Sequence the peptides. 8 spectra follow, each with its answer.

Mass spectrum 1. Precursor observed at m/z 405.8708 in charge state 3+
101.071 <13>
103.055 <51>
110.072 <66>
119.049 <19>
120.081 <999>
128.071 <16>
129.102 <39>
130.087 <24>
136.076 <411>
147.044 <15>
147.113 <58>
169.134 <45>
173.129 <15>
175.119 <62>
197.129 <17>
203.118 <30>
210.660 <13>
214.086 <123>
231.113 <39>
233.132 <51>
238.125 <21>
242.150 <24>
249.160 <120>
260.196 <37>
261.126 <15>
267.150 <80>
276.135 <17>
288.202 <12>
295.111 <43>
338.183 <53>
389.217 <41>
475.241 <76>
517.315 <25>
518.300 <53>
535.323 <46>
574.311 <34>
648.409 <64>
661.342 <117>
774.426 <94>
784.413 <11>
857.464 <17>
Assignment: FFM(ox)LSVHYR
Reliability: almost certain, 99%
Other contenders: none
Annotated peaks:
101.071 <13> [none]
103.055 <51> [none]
110.072 <66> [imm(H)]
119.049 <19> [none]
120.081 <999> [imm(F)]
128.071 <16> [none]
129.102 <39> [none]
130.087 <24> [none]
136.076 <411> [imm(Y)]
147.044 <15> [none]
147.113 <58> [none]
169.134 <45> [none]
173.129 <15> [none]
175.119 <62> [y1]
197.129 <17> [none]
203.118 <30> [none]
210.660 <13> [none]
214.086 <123> [none]
231.113 <39> [none]
233.132 <51> [internal M(ox)L-CO]
238.125 <21> [y3^2]
242.150 <24> [none]
249.160 <120> [none]
260.196 <37> [none]
261.126 <15> [internal M(ox)L]
267.150 <80> [a2]
276.135 <17> [none]
288.202 <12> [none]
295.111 <43> [internal FM(ox)]
338.183 <53> [y2]
389.217 <41> [none]
475.241 <76> [y3]
517.315 <25> [none]
518.300 <53> [none]
535.323 <46> [none]
574.311 <34> [y4]
648.409 <64> [none]
661.342 <117> [y5]
774.426 <94> [y6]
784.413 <11> [none]
857.464 <17> [y7-CH4SO]

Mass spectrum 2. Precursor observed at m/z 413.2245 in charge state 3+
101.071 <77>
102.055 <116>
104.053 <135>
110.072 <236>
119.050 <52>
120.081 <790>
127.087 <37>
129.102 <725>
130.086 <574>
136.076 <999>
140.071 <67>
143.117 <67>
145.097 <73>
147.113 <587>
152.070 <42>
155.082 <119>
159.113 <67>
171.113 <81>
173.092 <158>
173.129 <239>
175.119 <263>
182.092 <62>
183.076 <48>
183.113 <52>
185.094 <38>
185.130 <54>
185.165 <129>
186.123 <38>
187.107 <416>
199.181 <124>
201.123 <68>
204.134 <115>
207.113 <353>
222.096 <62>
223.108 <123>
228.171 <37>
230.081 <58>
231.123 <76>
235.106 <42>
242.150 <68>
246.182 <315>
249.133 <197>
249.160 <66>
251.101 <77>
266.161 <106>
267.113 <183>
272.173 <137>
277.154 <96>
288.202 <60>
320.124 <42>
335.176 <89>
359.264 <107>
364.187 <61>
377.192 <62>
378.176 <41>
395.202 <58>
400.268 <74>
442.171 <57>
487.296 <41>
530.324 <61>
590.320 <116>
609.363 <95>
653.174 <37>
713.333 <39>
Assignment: KHEFSSYLVK
Reliability: almost certain, 99%
Other contenders: none
Annotated peaks:
101.071 <77> [none]
102.055 <116> [imm(E)]
104.053 <135> [none]
110.072 <236> [imm(H)]
119.050 <52> [none]
120.081 <790> [imm(F)]
127.087 <37> [none]
129.102 <725> [y1-H2O]
130.086 <574> [y1-NH3]
136.076 <999> [imm(Y)]
140.071 <67> [none]
143.117 <67> [none]
145.097 <73> [none]
147.113 <587> [y1]
152.070 <42> [none]
155.082 <119> [none]
159.113 <67> [none]
171.113 <81> [none]
173.092 <158> [none]
173.129 <239> [none]
175.119 <263> [none]
182.092 <62> [none]
183.076 <48> [none]
183.113 <52> [none]
185.094 <38> [none]
185.130 <54> [none]
185.165 <129> [none]
186.123 <38> [none]
187.107 <416> [none]
199.181 <124> [none]
201.123 <68> [none]
204.134 <115> [none]
207.113 <353> [internal FS-CO]
222.096 <62> [none]
223.108 <123> [internal SY-CO]
228.171 <37> [y2-H2O]
230.081 <58> [none]
231.123 <76> [none]
235.106 <42> [internal FS]
242.150 <68> [none]
246.182 <315> [y2]
249.133 <197> [b2-NH3]
249.160 <66> [internal YL-CO]
251.101 <77> [internal SY]
266.161 <106> [b2]
267.113 <183> [none]
272.173 <137> [none]
277.154 <96> [internal YL]
288.202 <60> [none]
320.124 <42> [none]
335.176 <89> [none]
359.264 <107> [y3]
364.187 <61> [internal SYL]
377.192 <62> [b3-H2O]
378.176 <41> [b3-NH3]
395.202 <58> [b3]
400.268 <74> [none]
442.171 <57> [none]
487.296 <41> [none]
530.324 <61> [none]
590.320 <116> [none]
609.363 <95> [y5]
653.174 <37> [none]
713.333 <39> [none]

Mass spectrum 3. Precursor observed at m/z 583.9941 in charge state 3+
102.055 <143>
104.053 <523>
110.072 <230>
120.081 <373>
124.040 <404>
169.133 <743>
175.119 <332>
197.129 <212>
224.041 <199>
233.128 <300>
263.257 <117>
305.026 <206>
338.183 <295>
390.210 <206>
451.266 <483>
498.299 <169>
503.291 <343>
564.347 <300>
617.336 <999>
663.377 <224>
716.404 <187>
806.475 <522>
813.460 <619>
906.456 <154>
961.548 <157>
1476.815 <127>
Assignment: SLHLIIEMPVNLTNR
Reliability: almost certain, 99%
Other contenders: none
Annotated peaks:
102.055 <143> [imm(E)]
104.053 <523> [imm(M)]
110.072 <230> [imm(H)]
120.081 <373> [none]
124.040 <404> [none]
169.133 <743> [internal PV-CO]
175.119 <332> [y1]
197.129 <212> [internal PV]
224.041 <199> [none]
233.128 <300> [none]
263.257 <117> [none]
305.026 <206> [none]
338.183 <295> [b3]
390.210 <206> [y3]
451.266 <483> [b4]
498.299 <169> [none]
503.291 <343> [y4]
564.347 <300> [b5]
617.336 <999> [y5]
663.377 <224> [none]
716.404 <187> [y6]
806.475 <522> [b7]
813.460 <619> [y7]
906.456 <154> [none]
961.548 <157> [none]
1476.815 <127> [none]

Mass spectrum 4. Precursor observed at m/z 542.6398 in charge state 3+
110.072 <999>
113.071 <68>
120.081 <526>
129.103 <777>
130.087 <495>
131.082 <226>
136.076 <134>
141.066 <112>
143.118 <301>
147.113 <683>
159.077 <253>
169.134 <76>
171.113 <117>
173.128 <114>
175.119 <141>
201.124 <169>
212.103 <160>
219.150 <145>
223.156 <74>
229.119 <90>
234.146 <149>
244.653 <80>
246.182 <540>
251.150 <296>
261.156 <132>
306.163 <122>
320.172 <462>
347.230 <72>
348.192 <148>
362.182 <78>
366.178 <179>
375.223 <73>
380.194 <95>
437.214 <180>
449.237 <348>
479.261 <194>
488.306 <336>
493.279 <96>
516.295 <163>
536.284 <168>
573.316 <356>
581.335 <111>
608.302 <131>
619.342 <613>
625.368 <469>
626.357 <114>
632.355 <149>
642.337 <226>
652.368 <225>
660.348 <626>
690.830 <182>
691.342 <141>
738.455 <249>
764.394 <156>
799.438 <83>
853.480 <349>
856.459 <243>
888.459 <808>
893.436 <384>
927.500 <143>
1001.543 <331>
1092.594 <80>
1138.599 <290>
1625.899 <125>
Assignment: RYPVGSIDLHLEVK
Reliability: almost certain, 99%
Other contenders: none
Annotated peaks:
110.072 <999> [imm(H)]
113.071 <68> [none]
120.081 <526> [none]
129.103 <777> [y1-H2O]
130.087 <495> [y1-NH3]
131.082 <226> [none]
136.076 <134> [imm(Y)]
141.066 <112> [none]
143.118 <301> [none]
147.113 <683> [y1]
159.077 <253> [none]
169.134 <76> [none]
171.113 <117> [none]
173.128 <114> [internal SI-CO]
175.119 <141> [none]
201.124 <169> [internal SI]
212.103 <160> [none]
219.150 <145> [none]
223.156 <74> [internal LH-CO]
229.119 <90> [internal ID]
234.146 <149> [none]
244.653 <80> [none]
246.182 <540> [y2]
251.150 <296> [internal LH]
261.156 <132> [none]
306.163 <122> [none]
320.172 <462> [b2]
347.230 <72> [none]
348.192 <148> [none]
362.182 <78> [internal HLE-H2O]
366.178 <179> [internal DLH]
375.223 <73> [y3]
380.194 <95> [internal HLE]
437.214 <180> [none]
449.237 <348> [none]
479.261 <194> [internal IDLH]
488.306 <336> [y4]
493.279 <96> [internal LHLE]
516.295 <163> [b4]
536.284 <168> [none]
573.316 <356> [b5]
581.335 <111> [none]
608.302 <131> [none]
619.342 <613> [none]
625.368 <469> [y5]
626.357 <114> [none]
632.355 <149> [a6]
642.337 <226> [b6-H2O]
652.368 <225> [none]
660.348 <626> [b6]
690.830 <182> [none]
691.342 <141> [none]
738.455 <249> [y6]
764.394 <156> [none]
799.438 <83> [none]
853.480 <349> [y7]
856.459 <243> [none]
888.459 <808> [b8]
893.436 <384> [none]
927.500 <143> [none]
1001.543 <331> [b9]
1092.594 <80> [none]
1138.599 <290> [b10]
1625.899 <125> [precursor]

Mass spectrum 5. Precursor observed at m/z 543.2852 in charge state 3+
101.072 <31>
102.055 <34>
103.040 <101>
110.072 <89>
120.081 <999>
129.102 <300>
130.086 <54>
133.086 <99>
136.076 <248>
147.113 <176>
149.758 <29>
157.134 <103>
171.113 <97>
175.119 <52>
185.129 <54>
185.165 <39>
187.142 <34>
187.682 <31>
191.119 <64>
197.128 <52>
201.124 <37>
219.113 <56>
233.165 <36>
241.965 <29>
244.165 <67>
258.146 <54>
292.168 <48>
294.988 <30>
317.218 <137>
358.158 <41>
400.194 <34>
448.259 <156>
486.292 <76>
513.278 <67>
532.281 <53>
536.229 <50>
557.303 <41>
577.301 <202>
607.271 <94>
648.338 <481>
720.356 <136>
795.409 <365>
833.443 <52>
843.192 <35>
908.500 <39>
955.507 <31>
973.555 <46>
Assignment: YKEDIALFAEMGLK
Reliability: almost certain, 98%
Other contenders: none
Annotated peaks:
101.072 <31> [none]
102.055 <34> [imm(E)]
103.040 <101> [none]
110.072 <89> [none]
120.081 <999> [imm(F)]
129.102 <300> [y1-H2O]
130.086 <54> [y1-NH3]
133.086 <99> [none]
136.076 <248> [imm(Y)]
147.113 <176> [y1]
149.758 <29> [none]
157.134 <103> [internal IA-CO]
171.113 <97> [internal GL]
175.119 <52> [none]
185.129 <54> [internal IA]
185.165 <39> [none]
187.142 <34> [none]
187.682 <31> [none]
191.119 <64> [internal FA-CO]
197.128 <52> [none]
201.124 <37> [none]
219.113 <56> [internal FA]
233.165 <36> [none]
241.965 <29> [none]
244.165 <67> [none]
258.146 <54> [internal KE]
292.168 <48> [b2]
294.988 <30> [none]
317.218 <137> [y3]
358.158 <41> [internal EDI]
400.194 <34> [none]
448.259 <156> [y4]
486.292 <76> [none]
513.278 <67> [none]
532.281 <53> [none]
536.229 <50> [b4]
557.303 <41> [none]
577.301 <202> [y5]
607.271 <94> [none]
648.338 <481> [y6]
720.356 <136> [b6]
795.409 <365> [y7]
833.443 <52> [b7]
843.192 <35> [none]
908.500 <39> [none]
955.507 <31> [none]
973.555 <46> [none]

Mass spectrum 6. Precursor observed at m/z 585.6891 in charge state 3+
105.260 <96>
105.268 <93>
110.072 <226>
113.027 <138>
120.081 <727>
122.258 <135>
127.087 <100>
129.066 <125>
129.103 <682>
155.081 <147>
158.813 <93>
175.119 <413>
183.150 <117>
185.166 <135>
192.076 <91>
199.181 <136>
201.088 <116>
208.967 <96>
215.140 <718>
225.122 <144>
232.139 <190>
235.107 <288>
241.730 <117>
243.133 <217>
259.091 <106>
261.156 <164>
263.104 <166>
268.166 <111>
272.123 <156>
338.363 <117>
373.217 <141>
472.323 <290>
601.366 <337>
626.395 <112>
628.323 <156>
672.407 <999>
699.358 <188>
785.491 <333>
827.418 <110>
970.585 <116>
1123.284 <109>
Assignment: FKQLSVGPLLAEAIIR
Reliability: highly likely, 90%
Other contenders: none
Annotated peaks:
105.260 <96> [none]
105.268 <93> [none]
110.072 <226> [none]
113.027 <138> [none]
120.081 <727> [imm(F)]
122.258 <135> [none]
127.087 <100> [none]
129.066 <125> [none]
129.103 <682> [none]
155.081 <147> [none]
158.813 <93> [none]
175.119 <413> [y1]
183.150 <117> [none]
185.166 <135> [none]
192.076 <91> [none]
199.181 <136> [none]
201.088 <116> [none]
208.967 <96> [none]
215.140 <718> [none]
225.122 <144> [none]
232.139 <190> [none]
235.107 <288> [none]
241.730 <117> [none]
243.133 <217> [none]
259.091 <106> [none]
261.156 <164> [none]
263.104 <166> [none]
268.166 <111> [internal GPL]
272.123 <156> [internal AEA]
338.363 <117> [none]
373.217 <141> [none]
472.323 <290> [y4]
601.366 <337> [y5]
626.395 <112> [none]
628.323 <156> [none]
672.407 <999> [y6]
699.358 <188> [none]
785.491 <333> [y7]
827.418 <110> [none]
970.585 <116> [b9]
1123.284 <109> [none]

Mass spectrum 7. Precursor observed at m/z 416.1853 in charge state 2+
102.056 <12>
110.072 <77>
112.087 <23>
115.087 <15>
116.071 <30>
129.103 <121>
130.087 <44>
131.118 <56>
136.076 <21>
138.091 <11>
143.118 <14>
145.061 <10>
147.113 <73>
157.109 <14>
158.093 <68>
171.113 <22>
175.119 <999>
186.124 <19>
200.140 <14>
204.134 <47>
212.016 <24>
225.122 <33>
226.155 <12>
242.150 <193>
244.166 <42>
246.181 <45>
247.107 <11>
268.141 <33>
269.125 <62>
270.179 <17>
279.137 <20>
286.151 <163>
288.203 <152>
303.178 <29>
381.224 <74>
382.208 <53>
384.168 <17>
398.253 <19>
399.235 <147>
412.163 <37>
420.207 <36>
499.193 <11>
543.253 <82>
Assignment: (pyro)-QYHSEGK
Reliability: highly likely, 90%
Other contenders: none
Annotated peaks:
102.056 <12> [imm(E)]
110.072 <77> [imm(H)]
112.087 <23> [none]
115.087 <15> [none]
116.071 <30> [none]
129.103 <121> [y1-H2O]
130.087 <44> [y1-NH3]
131.118 <56> [none]
136.076 <21> [imm(Y)]
138.091 <11> [none]
143.118 <14> [none]
145.061 <10> [none]
147.113 <73> [y1]
157.109 <14> [none]
158.093 <68> [none]
171.113 <22> [none]
175.119 <999> [none]
186.124 <19> [y2-H2O]
200.140 <14> [none]
204.134 <47> [y2]
212.016 <24> [none]
225.122 <33> [none]
226.155 <12> [none]
242.150 <193> [none]
244.166 <42> [none]
246.181 <45> [none]
247.107 <11> [a2]
268.141 <33> [none]
269.125 <62> [none]
270.179 <17> [none]
279.137 <20> [y5^2]
286.151 <163> [none]
288.203 <152> [none]
303.178 <29> [none]
381.224 <74> [none]
382.208 <53> [none]
384.168 <17> [a3]
398.253 <19> [none]
399.235 <147> [none]
412.163 <37> [b3]
420.207 <36> [y4]
499.193 <11> [b4]
543.253 <82> [none]

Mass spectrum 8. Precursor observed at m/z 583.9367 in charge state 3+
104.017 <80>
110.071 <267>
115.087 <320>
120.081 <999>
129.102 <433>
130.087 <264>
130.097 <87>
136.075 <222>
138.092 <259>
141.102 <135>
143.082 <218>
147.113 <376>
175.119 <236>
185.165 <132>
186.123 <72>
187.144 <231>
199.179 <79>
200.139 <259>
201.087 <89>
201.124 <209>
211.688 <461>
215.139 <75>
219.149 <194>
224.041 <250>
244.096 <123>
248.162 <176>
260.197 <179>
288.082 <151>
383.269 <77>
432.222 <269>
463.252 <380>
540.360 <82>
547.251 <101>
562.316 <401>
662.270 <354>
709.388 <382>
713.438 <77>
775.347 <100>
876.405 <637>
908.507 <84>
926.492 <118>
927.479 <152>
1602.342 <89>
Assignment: AAENEM(ox)IVTLDDQER
Reliability: almost certain, 99%
Other contenders: none
Annotated peaks:
104.017 <80> [none]
110.071 <267> [none]
115.087 <320> [a2]
120.081 <999> [none]
129.102 <433> [none]
130.087 <264> [none]
130.097 <87> [none]
136.075 <222> [none]
138.092 <259> [none]
141.102 <135> [none]
143.082 <218> [b2]
147.113 <376> [none]
175.119 <236> [y1]
185.165 <132> [none]
186.123 <72> [none]
187.144 <231> [none]
199.179 <79> [none]
200.139 <259> [none]
201.087 <89> [none]
201.124 <209> [none]
211.688 <461> [none]
215.139 <75> [none]
219.149 <194> [none]
224.041 <250> [none]
244.096 <123> [none]
248.162 <176> [none]
260.197 <179> [none]
288.082 <151> [none]
383.269 <77> [none]
432.222 <269> [y3]
463.252 <380> [none]
540.360 <82> [none]
547.251 <101> [y4]
562.316 <401> [none]
662.270 <354> [y5]
709.388 <382> [none]
713.438 <77> [none]
775.347 <100> [y6]
876.405 <637> [y7]
908.507 <84> [none]
926.492 <118> [none]
927.479 <152> [none]
1602.342 <89> [none]

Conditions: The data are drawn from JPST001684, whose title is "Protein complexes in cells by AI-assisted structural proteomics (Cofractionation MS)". The sample under study is from Bacillus subtilis subsp. subtilis str. 168. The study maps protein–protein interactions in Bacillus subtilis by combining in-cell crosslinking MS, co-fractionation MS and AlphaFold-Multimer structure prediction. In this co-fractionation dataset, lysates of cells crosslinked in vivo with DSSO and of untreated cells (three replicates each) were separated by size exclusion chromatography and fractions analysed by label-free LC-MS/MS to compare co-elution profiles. Cleaved with trypsin. The measurements were made on Q Exactive.